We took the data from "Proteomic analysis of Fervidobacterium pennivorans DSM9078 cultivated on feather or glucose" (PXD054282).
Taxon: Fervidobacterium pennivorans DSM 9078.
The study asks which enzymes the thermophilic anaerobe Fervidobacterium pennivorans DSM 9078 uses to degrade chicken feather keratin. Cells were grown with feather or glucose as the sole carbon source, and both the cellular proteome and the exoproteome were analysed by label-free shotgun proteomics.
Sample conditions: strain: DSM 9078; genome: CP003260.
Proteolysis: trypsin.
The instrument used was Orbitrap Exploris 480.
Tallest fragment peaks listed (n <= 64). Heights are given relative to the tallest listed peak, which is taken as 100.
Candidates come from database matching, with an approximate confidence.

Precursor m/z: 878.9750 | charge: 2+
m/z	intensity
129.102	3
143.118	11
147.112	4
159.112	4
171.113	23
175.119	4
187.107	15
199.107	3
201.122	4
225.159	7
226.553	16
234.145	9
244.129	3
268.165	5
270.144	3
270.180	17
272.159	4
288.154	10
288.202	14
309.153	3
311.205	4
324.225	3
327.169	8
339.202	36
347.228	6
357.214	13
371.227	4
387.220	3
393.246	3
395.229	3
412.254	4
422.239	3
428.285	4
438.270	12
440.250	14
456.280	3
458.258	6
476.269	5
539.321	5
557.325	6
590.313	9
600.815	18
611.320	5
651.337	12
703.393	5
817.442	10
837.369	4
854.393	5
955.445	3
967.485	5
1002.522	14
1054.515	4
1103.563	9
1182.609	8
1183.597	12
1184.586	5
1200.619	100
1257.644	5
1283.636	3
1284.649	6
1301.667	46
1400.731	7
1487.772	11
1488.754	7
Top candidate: GLVSVTPTGQNLNELSK
Posterior probability: 99%
Modifications: none
Monoisotopic mass: 1755.9367 Da
Mass error: -0.7 ppm
Share of listed intensity explained: 77%
Cleavages seen: 14 of 16
Protein: S-layer protein (Ferpe_1133, H9UCJ1)
Location: 177-193
Taxon: Fervidobacterium pennivorans
Measured neutral mass: 1755.935 Da
Residues the ladder does not order: G1-L2, G9-Q10
Fragment assignments:
mz,ion
129.102,y1-H2O+
143.118,a2+
147.112,y1+
159.112,VS-CO internal
171.113,b2+
187.107,VS internal
199.107,TP internal
201.122,VT internal
234.145,y2+
270.144,SVT-H2O internal
270.180,b3+
288.154,SVT internal
339.202,b4-H2O+
347.228,y3+
357.214,b4+
387.220,VSVT internal
428.285,a5+
438.270,b5-H2O+
456.280,b5+
458.258,y4-H2O+
476.269,y4+
539.321,b6-H2O+
557.325,b6+
590.313,y5+
600.815,y11++
651.337,y12++
703.393,y6+
817.442,y7+
1002.522,y9+
1103.563,y10+
1182.609,y11-H2O+
1183.597,y11-NH3+
1200.619,y11+
1283.636,y12-H2O+
1284.649,y12-NH3+
1301.667,y12+
1400.731,y13+
1487.772,y14+